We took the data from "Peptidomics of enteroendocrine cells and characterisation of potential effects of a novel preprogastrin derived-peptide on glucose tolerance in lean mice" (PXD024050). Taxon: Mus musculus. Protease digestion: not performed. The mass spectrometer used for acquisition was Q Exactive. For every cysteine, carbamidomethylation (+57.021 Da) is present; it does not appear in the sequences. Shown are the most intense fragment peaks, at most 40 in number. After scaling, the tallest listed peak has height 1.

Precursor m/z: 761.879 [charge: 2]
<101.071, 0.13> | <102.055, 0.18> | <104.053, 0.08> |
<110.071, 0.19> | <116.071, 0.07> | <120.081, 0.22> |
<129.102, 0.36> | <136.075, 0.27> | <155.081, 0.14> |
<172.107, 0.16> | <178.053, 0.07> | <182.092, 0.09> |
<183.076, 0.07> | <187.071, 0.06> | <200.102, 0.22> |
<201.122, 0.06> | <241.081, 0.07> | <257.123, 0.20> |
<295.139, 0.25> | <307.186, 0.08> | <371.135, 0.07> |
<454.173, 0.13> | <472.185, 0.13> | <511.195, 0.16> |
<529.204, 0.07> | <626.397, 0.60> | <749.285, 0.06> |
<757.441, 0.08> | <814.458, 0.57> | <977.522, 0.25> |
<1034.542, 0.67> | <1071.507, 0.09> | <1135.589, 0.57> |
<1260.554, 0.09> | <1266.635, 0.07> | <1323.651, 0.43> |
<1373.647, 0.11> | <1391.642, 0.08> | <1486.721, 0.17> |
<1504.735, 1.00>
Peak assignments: 626.397 is y5; 757.441 is y6 +M; 814.458 is y7 +G; 977.522 is y8 +Y; 1034.542 is y9 +G; 1135.589 is y10 +T; 1266.635 is y11 +M; 1323.651 is y12 +G; 200.102 is b2 +QA; 257.123 is b3 +G; 1391.642 is b13; 182.092 is b2-H2O; 183.076 is b2-NH3; 371.135 is b4-NH3; 472.185 is b5-NH3; 529.204 is b6-NH3; 749.285 is b8-NH3; 1260.554 is b12-H2O; 1373.647 is b13-H2O; 101.071 is a1; 172.107 is a2; 104.053 is imm(M); 136.075 is imm(Y)
Matches:
1. QAGMTGYGMPRQIL	99%
Modified residues: none
Cleavages seen: 9 of 13
Protein match: Transgelin-2 (Tagln2, Q9WVA4)
Residues: 186-199
Taxon: Mus musculus
Precursor neutral mass: 1521.743 Da
Order taken from the database: Q1-A2, P10-I13